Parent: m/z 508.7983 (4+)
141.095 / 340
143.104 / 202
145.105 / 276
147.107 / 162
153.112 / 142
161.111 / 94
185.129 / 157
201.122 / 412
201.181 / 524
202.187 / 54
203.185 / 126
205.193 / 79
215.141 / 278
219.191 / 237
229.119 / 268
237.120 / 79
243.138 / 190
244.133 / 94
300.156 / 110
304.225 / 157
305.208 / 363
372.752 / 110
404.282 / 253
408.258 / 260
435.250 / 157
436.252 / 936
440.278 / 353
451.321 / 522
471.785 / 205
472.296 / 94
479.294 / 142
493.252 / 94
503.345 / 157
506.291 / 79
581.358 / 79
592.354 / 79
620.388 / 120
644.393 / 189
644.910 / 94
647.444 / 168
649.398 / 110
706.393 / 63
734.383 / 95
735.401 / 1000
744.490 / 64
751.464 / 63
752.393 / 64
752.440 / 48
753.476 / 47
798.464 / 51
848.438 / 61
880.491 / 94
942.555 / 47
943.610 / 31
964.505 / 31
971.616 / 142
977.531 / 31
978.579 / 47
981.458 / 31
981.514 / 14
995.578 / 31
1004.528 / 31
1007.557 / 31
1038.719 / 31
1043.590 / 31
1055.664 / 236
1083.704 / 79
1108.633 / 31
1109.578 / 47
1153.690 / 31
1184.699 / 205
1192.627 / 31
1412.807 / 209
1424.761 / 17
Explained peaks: 451.321: y1 | 942.555: y5 | 471.785: y5^2 | 1055.664: y6 | 1184.699: y7 | 649.398: y8^2 | 1412.807: y9 | 436.252: b1 | 735.401: b4 | 977.531: b6 | 408.258: a1 | 479.294: a2 | 300.156: int. ALD
Top hit: (+304.21)-MALDIEIATYRK(+304.21) - 99%
Elemental formula: C77[13C]14H154N22[15N]2O25S; Mass error: -0.3 ppm; Explained intensity: 35%; Backbone bonds with an ion: 7 of 11; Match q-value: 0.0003

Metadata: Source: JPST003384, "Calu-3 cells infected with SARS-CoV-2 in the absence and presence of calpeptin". The sample comes from Homo sapiens. Sample conditions: strain: Calu-3; material: cells. Protein cleavage by trypsin. The instrument used was TripleTOF 5600.